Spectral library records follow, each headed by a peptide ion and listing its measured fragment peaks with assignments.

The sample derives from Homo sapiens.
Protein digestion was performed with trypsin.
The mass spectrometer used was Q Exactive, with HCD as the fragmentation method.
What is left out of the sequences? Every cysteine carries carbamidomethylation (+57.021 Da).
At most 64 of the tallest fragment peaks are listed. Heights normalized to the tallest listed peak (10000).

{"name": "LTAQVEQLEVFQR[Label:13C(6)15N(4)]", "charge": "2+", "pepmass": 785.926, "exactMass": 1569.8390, "moz": [1058.547, 231.096, 187.144, 215.139, 977.487, 1157.613, 197.128, 203.102, 200.102, 120.081, 460.254, 801.446, 101.071, 688.363, 929.506, 559.321, 747.397, 268.165, 1090.571, 876.438, 185.127, 414.234, 303.202, 1191.620, 301.152, 577.292, 676.361, 461.200, 110.071, 1356.710, 378.164, 249.122, 1339.693, 175.119, 349.181, 142.122, 183.076, 478.218, 782.470, 173.092, 199.180, 1338.670, 299.172, 229.117, 313.186, 927.507, 400.220, 1285.663, 360.154, 200.139, 230.114, 912.484, 781.464, 1040.526, 136.076, 221.127, 183.112, 169.133, 634.331, 911.489, 140.070, 213.086, 1269.635, 357.176], "rel": [10000, 7759, 7231, 6851, 6118, 5894, 5366, 5205, 5103, 4736, 4119, 4038, 3862, 3804, 3706, 3657, 3564, 2915, 2861, 2834, 2791, 2563, 2061, 2013, 1992, 1907, 1907, 1859, 1799, 1653, 1589, 1516, 1477, 1432, 1417, 1400, 1290, 1259, 1247, 1217, 1210, 1202, 1186, 1127, 1091, 1089, 1082, 1080, 1069, 1055, 1006, 1006, 1003, 977, 972, 905, 904, 873, 845, 836, 822, 816, 814, 806], "assignment": ["y8", "", "a2", "b2", "", "y9", "b2-H2O", "", "internal AQ", "immonium F", "y3", "y6", "immonium Q", "y5", "y7", "y4", "", "b3-H2O", "", "", "y1", "b4", "", "", "internal TAQ", "", "", "", "", "y11", "", "", "y11-NH3", "", "", "", "", "", "", "internal TA", "", "", "internal AQV", "internal VE", "y2", "", "internal TAQV", "y10", "", "", "", "y7-NH3", "", "", "", "", "", "", "y10-H2O^2", "y7-H2O", "", "", "", "internal QVE"]}
Estimated probability: 99%

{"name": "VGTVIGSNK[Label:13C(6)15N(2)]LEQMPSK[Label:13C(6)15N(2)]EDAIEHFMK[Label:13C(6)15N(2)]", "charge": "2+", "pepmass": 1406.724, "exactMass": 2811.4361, "moz": [570.290, 1447.723, 258.144, 1398.221, 883.453, 339.202, 433.237, 240.133, 699.333, 357.212, 1397.688, 311.207, 1365.696, 285.134, 1106.615, 137.116, 1191.094, 998.488, 110.071, 1835.802, 1264.130, 1330.652, 977.578, 959.564, 329.217, 470.298, 1389.718, 414.173, 442.299, 508.295, 1330.143, 1228.610, 812.415, 371.230, 398.162, 1397.193, 1234.684, 878.435, 571.303, 1190.604, 681.325, 257.139, 129.102], "rel": [10000, 8844, 8187, 8011, 6494, 6389, 6304, 5994, 5276, 5081, 4657, 4396, 4353, 3991, 3823, 3670, 3547, 3539, 3516, 3456, 3366, 3335, 3161, 2014, 1840, 1722, 1645, 1596, 1576, 1570, 1556, 1464, 1441, 1408, 1401, 1376, 1361, 1358, 1328, 1314, 1182, 1064, 959], "assignment": ["y4", "y12", "b3", "precursor-NH3^2", "y7", "b4-H2O", "y3", "b3-H2O", "y5", "b4", "precursor-H2O^2", "", "b13", "internal HF", "b11", "y1-H2O", "", "y8", "immonium H", "", "b23^2", "", "b10", "b10-H2O", "a4", "b5", "", "internal EHF", "a5", "", "", "y21^2", "y6", "", "", "", "b12", "", "", "b22^2", "y5-H2O", "internal HF-CO", "a2"]}
Estimated probability: 99%

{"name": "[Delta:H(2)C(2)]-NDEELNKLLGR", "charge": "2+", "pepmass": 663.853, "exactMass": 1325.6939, "moz": [110.071, 560.278, 246.155, 136.075, 175.119, 832.375, 232.140, 256.092, 345.223, 130.065, 659.344, 159.091, 458.307, 700.444, 813.530, 158.092, 822.406, 385.134, 113.071, 942.574, 1071.616, 514.176, 228.097, 141.065, 186.087, 788.860, 173.128, 305.133, 586.401, 101.071, 129.102, 655.350, 323.145, 120.081, 357.140, 900.899, 831.873, 503.255, 112.087, 102.055, 642.329, 1072.606, 225.097, 191.092, 536.811, 753.340, 187.087, 235.143, 209.103, 116.070, 199.180, 655.839, 273.118, 497.152, 147.113, 145.060, 407.267, 673.301, 543.252, 527.304, 582.742, 788.351, 130.050, 341.182], "rel": [10000, 7700, 6187, 5903, 4468, 4463, 4126, 4109, 3821, 3696, 3416, 3354, 3262, 3162, 3066, 2351, 2349, 2346, 2277, 2117, 1960, 1841, 1829, 1768, 1637, 1495, 1490, 1467, 1343, 1305, 1267, 1214, 1136, 1094, 1039, 1016, 981, 938, 922, 884, 865, 859, 854, 765, 760, 737, 732, 714, 712, 710, 709, 708, 706, 698, 684, 682, 673, 671, 669, 644, 641, 630, 627, 622], "assignment": ["", "", "", "", "y1", "", "y2", "b2", "y3", "", "", "", "y4", "y6", "y7", "y1-NH3", "", "b3", "a1", "y8", "y9", "b4", "a2", "b1", "", "", "", "", "y5", "", "", "", "", "", "a3", "", "", "", "immonium R-NH3", "immonium E", "", "", "", "", "", "", "", "", "", "", "", "", "", "b4-NH3", "", "", "y7^2", "", "", "y9-H2O^2", "", "", "", ""]}
Estimated probability: 90%

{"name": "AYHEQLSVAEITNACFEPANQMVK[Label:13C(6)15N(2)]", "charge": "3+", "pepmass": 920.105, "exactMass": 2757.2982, "moz": [795.426, 1128.532, 742.351, 155.127, 120.081, 1071.532, 910.443, 110.072, 924.469, 999.492, 1231.571, 102.055, 159.091, 201.086, 446.260, 411.198, 928.453, 629.263, 287.134, 283.141, 137.104, 136.076, 829.382, 137.116, 217.081, 906.457, 655.364, 811.375, 542.236, 1241.625, 372.165, 802.439, 917.456, 1380.713, 627.339, 216.098, 215.138, 133.043, 437.147, 385.238, 641.306, 280.111, 186.087, 169.134, 197.128, 501.198, 201.124, 185.127, 104.053, 169.097, 598.340, 187.144, 173.128, 565.271, 277.118, 366.176, 308.107, 1416.623, 243.109, 764.372, 900.411, 794.414, 950.474, 1085.491], "rel": [10000, 3748, 2859, 2783, 2781, 2430, 2377, 2217, 2185, 2137, 2137, 1965, 1885, 1863, 1790, 1781, 1744, 1667, 1638, 1626, 1592, 1492, 1470, 1443, 1425, 1417, 1399, 1395, 1385, 1226, 1215, 1158, 1147, 1144, 1129, 1111, 1104, 1097, 1057, 1051, 1024, 983, 974, 964, 957, 938, 918, 834, 828, 818, 800, 794, 779, 773, 771, 764, 752, 739, 729, 729, 729, 722, 718, 707], "assignment": ["y7", "b10", "b6", "y1", "immonium F", "y9", "b8-H2O", "immonium H", "y8", "b9", "y10", "immonium E", "", "internal AE", "", "internal PANQ", "b8", "b5", "internal TNA", "internal PAN", "", "immonium Y", "b7", "y1-H2O", "", "y8-H2O", "", "b7-H2O", "internal PANQM", "b11", "b3", "", "", "", "y5", "internal TN", "internal IT", "immonium C(cam)", "internal CFE", "y3", "internal PANQMV", "internal CF-CO", "internal NA", "", "internal IT-H2O", "", "internal LS", "", "immonium M", "internal PA", "", "internal IT-CO", "internal LS-CO", "", "internal FE", "", "internal CF", "y12", "internal NQ", "b14^2", "", "", "", ""]}
Estimated probability: 99%

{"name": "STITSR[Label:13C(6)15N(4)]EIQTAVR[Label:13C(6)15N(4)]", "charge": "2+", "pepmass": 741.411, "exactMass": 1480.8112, "moz": [185.127, 129.102, 719.400, 237.123, 732.410, 1162.632, 284.160, 260.197, 1061.591, 1090.521, 147.113, 189.087, 1269.691, 215.139, 161.092, 609.812, 718.901, 697.419, 1198.620, 731.901, 1297.693, 167.104, 826.463, 560.280, 110.072, 733.398, 136.075, 733.889, 175.119, 101.071, 785.400, 720.379, 664.345, 726.400, 266.172, 120.095, 456.282, 143.081, 1163.619, 959.429, 1218.614, 974.544, 659.354, 723.396, 1072.484, 1026.540, 710.397, 403.219, 731.400, 438.253, 187.144, 673.345, 284.190, 130.086, 559.354, 120.081, 186.086, 122.085], "rel": [10000, 6331, 4564, 3792, 3503, 3142, 2511, 2455, 2344, 2116, 2095, 1987, 1976, 1934, 1916, 1790, 1674, 1612, 1597, 1529, 1519, 1475, 1385, 1369, 1344, 1228, 1199, 788, 787, 772, 768, 728, 713, 684, 673, 648, 643, 636, 636, 626, 590, 574, 573, 571, 547, 512, 508, 506, 505, 485, 473, 469, 459, 446, 446, 427, 401, 394], "assignment": ["y1", "", "", "", "precursor-H2O^2", "y10-H2O", "b3-H2O", "", "y9-H2O", "", "", "b2", "a12", "internal TI", "a2", "", "", "y6", "b11", "", "b12", "", "y7", "", "", "", "", "", "", "immonium Q", "b7", "", "", "", "", "", "y4", "", "y10-NH3", "", "", "", "", "", "", "b9", "", "b4", "", "", "internal TI-CO", "", "y2", "", "", "", "", ""]}
Estimated probability: 99%